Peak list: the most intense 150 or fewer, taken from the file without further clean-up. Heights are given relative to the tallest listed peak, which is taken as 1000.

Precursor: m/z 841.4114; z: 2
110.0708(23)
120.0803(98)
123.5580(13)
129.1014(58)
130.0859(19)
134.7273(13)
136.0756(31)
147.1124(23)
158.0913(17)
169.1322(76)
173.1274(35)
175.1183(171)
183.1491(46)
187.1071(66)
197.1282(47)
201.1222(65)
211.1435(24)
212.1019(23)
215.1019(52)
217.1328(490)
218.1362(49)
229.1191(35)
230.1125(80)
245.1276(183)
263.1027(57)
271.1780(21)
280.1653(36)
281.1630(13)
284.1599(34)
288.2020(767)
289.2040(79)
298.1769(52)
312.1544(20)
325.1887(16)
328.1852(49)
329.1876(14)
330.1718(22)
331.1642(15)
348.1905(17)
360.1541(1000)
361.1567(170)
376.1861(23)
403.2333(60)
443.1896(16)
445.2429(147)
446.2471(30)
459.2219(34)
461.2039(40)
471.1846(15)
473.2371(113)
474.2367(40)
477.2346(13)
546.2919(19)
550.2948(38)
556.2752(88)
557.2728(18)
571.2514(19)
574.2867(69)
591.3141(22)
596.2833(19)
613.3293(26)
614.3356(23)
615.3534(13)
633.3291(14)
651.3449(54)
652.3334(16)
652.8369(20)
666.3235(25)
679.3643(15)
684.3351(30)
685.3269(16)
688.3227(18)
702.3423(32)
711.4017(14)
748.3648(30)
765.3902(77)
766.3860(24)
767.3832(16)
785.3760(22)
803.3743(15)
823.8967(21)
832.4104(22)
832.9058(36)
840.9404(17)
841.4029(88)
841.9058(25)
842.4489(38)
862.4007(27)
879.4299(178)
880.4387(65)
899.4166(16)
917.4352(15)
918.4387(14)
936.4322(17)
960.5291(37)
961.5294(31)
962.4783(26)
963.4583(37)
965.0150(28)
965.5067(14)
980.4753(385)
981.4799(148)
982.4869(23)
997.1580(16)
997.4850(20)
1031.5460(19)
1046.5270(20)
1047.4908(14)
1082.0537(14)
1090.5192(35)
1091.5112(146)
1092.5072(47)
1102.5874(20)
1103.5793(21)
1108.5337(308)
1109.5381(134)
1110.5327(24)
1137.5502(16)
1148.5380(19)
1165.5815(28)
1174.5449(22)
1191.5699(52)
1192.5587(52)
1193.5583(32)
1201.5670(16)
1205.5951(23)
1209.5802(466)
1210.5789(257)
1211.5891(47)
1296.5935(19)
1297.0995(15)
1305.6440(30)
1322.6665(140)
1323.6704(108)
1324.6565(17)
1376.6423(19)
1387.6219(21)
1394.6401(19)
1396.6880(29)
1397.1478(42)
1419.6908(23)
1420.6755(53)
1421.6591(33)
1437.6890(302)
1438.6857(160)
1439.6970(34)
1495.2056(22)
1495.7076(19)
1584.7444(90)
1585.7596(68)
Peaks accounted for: y1+ +R = 175.1183 | y2+ +I = 288.2020 | y4+ +FD = 550.2948 | y5+ +T = 651.3449 | y6+ +N = 765.3902 | y7+ +N = 879.4299 | y8+ +T = 980.4753 | y9+ +Q = 1108.5337 | y10+ +T = 1209.5802 | y11+ +L = 1322.6665 | y12+ +D = 1437.6890 | b2+ +PF = 245.1276 | b3+ +D = 360.1541 | b4+ +L = 473.2371 | b5+ +T = 574.2867 | b6+ +Q = 702.3423 | b8+ +TN = 917.4352 | y1-NH3+ = 158.0913 | y2-NH3+ = 271.1780 | y5-H2O+ = 633.3291 | y6-NH3+ = 748.3648 | y7-NH3+ = 862.4007 | y8-NH3+ = 963.4583 | y9-H2O+ = 1090.5192 | y9-NH3+ = 1091.5112 | y10-H2O+ = 1191.5699 | y10-NH3+ = 1192.5587 | y10-H2O++ = 596.2833 | y11-NH3+ = 1305.6440 | y11-H2O++ = 652.8369 | y12-H2O+ = 1419.6908 | y12-NH3+ = 1420.6755 | b5-H2O+ = 556.2752 | b6-H2O+ = 684.3351 | b7-H2O+ = 785.3760 | b8-H2O+ = 899.4166 | a2+ = 217.1328 | a4+ = 445.2429 | a5+ = 546.2919 | p-H2O++ = 832.4104 | internal-DL-CO = 201.1222 | internal-TQ-H2O = 212.1019 | internal-DL = 229.1191 | internal-TQ = 230.1125 | internal-FD = 263.1027 | internal-FDL = 376.1861 | internal-FDLT = 477.2346 | F immonium = 120.0803 | a2+ isotope = 218.1362 | y2+ isotope = 289.2040 | b3+ isotope = 361.1567 | a4+ isotope = 446.2471 | b4+ isotope = 474.2367 | p-H2O++ isotope = 832.9058 | y7+ isotope = 880.4387 | b8+ isotope = 918.4387 | y8+ isotope = 981.4799 | y8+ 2nd isotope = 982.4869 | y9-NH3+ isotope = 1092.5072 | y9+ isotope = 1109.5381 | y9+ 2nd isotope = 1110.5327 | y10-NH3+ isotope = 1193.5583 | y10+ isotope = 1210.5789 | y10+ 2nd isotope = 1211.5891 | y11+ isotope = 1323.6704 | y12+ isotope = 1438.6857 | y12+ 2nd isotope = 1439.6970
Candidate: PFDLTQTNNTFDIR (prob. 99%)
Formula: C74H112N20O25; Theoretical neutral mass: 1680.8107 Da; Precursor mass error: -1.5 ppm; Bonds covered: 11 of 13; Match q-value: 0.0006; Neutral mass: 1680.808 Da; Peptide ends: one end was not made by the enzyme

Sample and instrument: The digestion used trypsin. The measurements used Orbitrap Exploris 480 as the mass spectrometer and HCD for fragmentation.